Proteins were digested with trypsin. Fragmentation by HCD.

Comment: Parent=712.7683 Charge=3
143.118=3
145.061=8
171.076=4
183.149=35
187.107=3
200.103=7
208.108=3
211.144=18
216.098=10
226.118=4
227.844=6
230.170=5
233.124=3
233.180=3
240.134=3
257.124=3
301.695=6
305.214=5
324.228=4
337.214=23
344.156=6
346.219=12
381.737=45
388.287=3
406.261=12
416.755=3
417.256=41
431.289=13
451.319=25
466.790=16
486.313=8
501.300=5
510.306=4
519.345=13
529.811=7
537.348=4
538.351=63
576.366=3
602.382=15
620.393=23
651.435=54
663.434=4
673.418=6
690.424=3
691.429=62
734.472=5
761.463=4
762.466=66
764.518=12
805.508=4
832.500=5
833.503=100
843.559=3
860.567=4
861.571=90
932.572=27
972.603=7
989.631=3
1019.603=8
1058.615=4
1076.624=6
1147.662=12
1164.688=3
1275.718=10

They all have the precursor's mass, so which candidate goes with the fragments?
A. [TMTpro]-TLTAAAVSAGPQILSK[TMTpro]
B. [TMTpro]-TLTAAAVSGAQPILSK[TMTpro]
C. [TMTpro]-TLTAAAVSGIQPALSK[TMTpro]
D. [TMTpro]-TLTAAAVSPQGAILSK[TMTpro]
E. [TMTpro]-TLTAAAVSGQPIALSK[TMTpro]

B. b and y ion matches: 14 for A, 18 for B, 12 for C, 12 for D and 12 for E.

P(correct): 99%
Peak labels: y1 +K[TMTpro] 451.319, y2 +S 538.351, y3 +L 651.435, y4 +I 764.518, y5 +P 861.571, y5++ 431.289, y6 +Q 989.631, b1 +[TMTpro]-T 406.261, b2 +L 519.345, b3 +T 620.393, b4 +A 691.429, b5 +A 762.466, b6 +A 833.503, b7 +V 932.572, b8 +S 1019.603, b9 +G 1076.624, b10 +A 1147.662, b11 +Q 1275.718, y5-H2O 843.559, y6-NH3 972.603, y6-H2O++ 486.313, b3-H2O 602.382, b4-H2O 673.418, b9-H2O 1058.615, a4 663.434, a5 734.472, a6 805.508, int. SG 145.061, int. PI-CO 183.149, int. VS 187.107, int. AQ 200.103, int. PI 211.144, int. SGA 216.098, int. QP 226.118, int. GAQ 257.124, int. PIL 324.228, int. SGAQ 344.156, tag ion 305.214